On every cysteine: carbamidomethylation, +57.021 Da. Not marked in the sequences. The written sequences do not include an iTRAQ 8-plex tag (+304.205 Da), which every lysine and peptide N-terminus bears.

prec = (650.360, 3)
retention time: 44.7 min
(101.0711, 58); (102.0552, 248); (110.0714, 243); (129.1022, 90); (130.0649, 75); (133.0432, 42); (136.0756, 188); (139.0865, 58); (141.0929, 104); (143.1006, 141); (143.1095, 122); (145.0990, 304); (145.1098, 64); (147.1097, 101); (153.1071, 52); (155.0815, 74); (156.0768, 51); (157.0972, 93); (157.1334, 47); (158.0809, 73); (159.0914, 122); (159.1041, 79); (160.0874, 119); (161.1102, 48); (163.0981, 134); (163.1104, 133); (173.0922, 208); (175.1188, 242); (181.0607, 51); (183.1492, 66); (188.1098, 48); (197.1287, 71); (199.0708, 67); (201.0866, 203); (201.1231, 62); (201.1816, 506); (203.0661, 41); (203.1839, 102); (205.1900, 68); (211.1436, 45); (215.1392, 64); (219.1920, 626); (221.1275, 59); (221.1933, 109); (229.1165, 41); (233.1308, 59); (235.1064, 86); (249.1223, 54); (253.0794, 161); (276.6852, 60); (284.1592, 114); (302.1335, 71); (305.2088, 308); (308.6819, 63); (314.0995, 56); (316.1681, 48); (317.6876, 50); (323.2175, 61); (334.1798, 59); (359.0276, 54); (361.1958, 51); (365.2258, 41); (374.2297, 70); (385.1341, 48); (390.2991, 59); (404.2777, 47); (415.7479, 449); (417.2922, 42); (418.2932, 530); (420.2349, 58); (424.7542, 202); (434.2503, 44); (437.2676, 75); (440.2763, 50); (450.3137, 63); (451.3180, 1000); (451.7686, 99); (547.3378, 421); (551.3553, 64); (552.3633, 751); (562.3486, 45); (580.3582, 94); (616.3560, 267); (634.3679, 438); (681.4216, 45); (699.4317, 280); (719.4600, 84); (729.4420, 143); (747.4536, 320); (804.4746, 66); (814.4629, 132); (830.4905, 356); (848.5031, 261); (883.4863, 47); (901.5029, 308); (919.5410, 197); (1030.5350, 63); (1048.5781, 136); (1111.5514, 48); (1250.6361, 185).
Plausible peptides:
1) IESLTAESDFTK	0.99
Calculated monoisotopic mass: 1948.0614 Da
Matched intensity: 50%
Bond coverage: 11 of 11
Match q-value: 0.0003
Species: Penaeus vannamei
Precursor neutral mass: 1948.058 Da
Order not shown by the fragments: none
Annotation:
- y1+, 451.3180
- y2+, 552.3633
- b1+, 418.2932
- b3+, 634.3679
- b2+, 547.3378
- b5-H2O+, 830.4905
- b4+, 747.4536
- y5+, 901.5029
- y3+, 699.4317
- b3-H2O+, 616.3560
- b5+, 848.5031
- imm. E, 102.0552
- int. TA, 173.0922
- int. AE, 201.0866
- b6+, 919.5410
- b9+, 1250.6361
- b4-H2O+, 729.4420
- b7+, 1048.5781
- y4+, 814.4629
- a4+, 719.4600
- int. TA-H2O, 155.0815
- int. TAE, 302.1335
- int. LT-H2O, 197.1287
- int. LT, 215.1392
- y6+, 1030.5350
- int. SL, 201.1231
- y2++, 276.6852
- int. FT-CO, 221.1275
- a1+, 390.2991
- int. FT, 249.1223
- y5-H2O+, 883.4863
- y3-H2O+, 681.4216
- int. SD, 203.0661

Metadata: The sample originates from Penaeus vannamei. Experimental condition: material: hepatopancreas; treatment: white spot syndrome virus infection; time: 12 h post infection. For digestion, trypsin was used. Instrument used: Q Exactive HF.